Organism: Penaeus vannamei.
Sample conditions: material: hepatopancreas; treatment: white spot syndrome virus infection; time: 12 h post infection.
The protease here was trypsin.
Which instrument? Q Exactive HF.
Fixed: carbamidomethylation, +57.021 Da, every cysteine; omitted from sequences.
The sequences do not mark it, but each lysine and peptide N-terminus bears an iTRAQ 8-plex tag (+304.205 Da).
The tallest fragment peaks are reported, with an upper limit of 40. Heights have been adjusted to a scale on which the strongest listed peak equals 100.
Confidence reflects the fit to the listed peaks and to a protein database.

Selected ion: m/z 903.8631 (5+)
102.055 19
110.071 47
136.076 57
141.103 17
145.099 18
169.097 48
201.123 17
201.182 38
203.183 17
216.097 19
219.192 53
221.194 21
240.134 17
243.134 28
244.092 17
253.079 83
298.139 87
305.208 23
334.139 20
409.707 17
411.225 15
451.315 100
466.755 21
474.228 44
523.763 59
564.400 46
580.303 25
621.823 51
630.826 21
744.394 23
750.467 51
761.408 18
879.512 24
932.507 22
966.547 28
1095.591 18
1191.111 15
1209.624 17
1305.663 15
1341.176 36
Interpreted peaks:
| m/z | ion |
|---|---|
| 102.055 | imm(E) |
| 110.071 | imm(H) |
| 141.103 | internal AP-CO |
| 169.097 | internal AP |
| 201.123 | internal TV |
| 216.097 | internal SQ |
| 240.134 | internal APA |
| 243.134 | internal EL |
| 244.092 | internal QD |
| 298.139 | internal EAP |
| 409.707 | b4 2+ |
| 411.225 | internal PAEL |
| 451.315 | y1 |
| 474.228 | b5 2+ |
| 523.763 | b6 2+ |
| 564.400 | y2 |
| 580.303 | b7 2+ |
| 621.823 | b8-H2O 2+ |
| 630.826 | b8 2+ |
| 744.394 | b10 2+ |
| 750.467 | y4 |
| 879.512 | y5 |
| 966.547 | y6 |
| 1209.624 | y8 |
| 1305.663 | b20 2+ |
| 1341.176 | b21 2+ |
Putative peptide: NFHDEVITINLNVNHTVDTEAPAELSQDQSEGELK 90%
Monoisotopic mass: 4514.2663 Da
Cleavages seen: 14 of 34
Measured neutral mass: 4514.279 Da
Order taken from the database: N1-D4, I9-N10, L11-E20, P22-Q27, D28-Q29, G32-E33